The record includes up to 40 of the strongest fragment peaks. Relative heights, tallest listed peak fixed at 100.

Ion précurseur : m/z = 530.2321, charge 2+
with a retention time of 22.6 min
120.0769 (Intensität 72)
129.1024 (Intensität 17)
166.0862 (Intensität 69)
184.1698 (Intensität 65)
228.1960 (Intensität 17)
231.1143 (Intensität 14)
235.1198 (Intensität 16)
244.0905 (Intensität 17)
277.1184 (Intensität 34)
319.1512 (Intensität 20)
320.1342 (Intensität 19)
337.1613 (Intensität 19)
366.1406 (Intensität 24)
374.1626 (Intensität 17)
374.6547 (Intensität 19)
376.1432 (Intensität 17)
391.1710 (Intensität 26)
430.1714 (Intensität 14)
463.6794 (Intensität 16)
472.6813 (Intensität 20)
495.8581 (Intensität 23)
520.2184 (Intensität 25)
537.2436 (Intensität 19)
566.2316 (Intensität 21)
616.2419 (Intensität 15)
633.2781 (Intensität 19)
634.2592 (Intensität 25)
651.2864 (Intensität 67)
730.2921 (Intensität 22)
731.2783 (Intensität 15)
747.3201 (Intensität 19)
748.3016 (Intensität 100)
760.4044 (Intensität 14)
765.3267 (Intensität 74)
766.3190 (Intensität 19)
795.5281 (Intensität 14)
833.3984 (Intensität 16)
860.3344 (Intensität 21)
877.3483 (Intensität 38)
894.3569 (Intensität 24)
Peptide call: QAHAENNEF
Confidence in the match: 0.99
Calculated monoisotopic mass: 1058.4417 Da; Explained intensity: 58%; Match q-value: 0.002; Source protein: Ras GTPase-activating-like protein IQGAP1 (IQGAP1, P46940); Location: 507-515; Protein's organism: Homo sapiens; Neutral mass: 1058.450 Da
Matched peaks: 166.09 (y1+ +F), 337.16 (b3+ +QAH), 537.24 (b5+ +AE), 651.29 (b6+ +N), 765.33 (b7+ +N), 894.36 (b8+ +E), 277.12 (y2-H2O+), 319.15 (b3-H2O+), 320.13 (b3-NH3+), 391.17 (b4-NH3+), 520.22 (b5-NH3+), 633.28 (b6-H2O+), 634.26 (b6-NH3+), 747.32 (b7-H2O+), 748.30 (b7-NH3+), 374.16 (b7-H2O++), 374.65 (b7-NH3++), 877.35 (b8-NH3+), 244.09 (int(EN))

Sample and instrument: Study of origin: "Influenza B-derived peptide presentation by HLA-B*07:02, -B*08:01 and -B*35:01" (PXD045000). Species: Homo sapiens. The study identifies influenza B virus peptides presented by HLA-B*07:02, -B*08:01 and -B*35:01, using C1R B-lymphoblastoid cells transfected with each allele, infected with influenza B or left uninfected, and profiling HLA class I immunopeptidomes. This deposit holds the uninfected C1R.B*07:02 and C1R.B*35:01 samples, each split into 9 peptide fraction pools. Sample details: strain: C1R.B*35:01; material: B-lymphoblastoid cells; genotype: transfected with HLA-B*35:01; treatment: uninfected; extract: HLA class I peptides immunopurified with W6/32 antibody; fraction: pool 7. The peptides were not produced by a protease digestion step. Run on Q Exactive.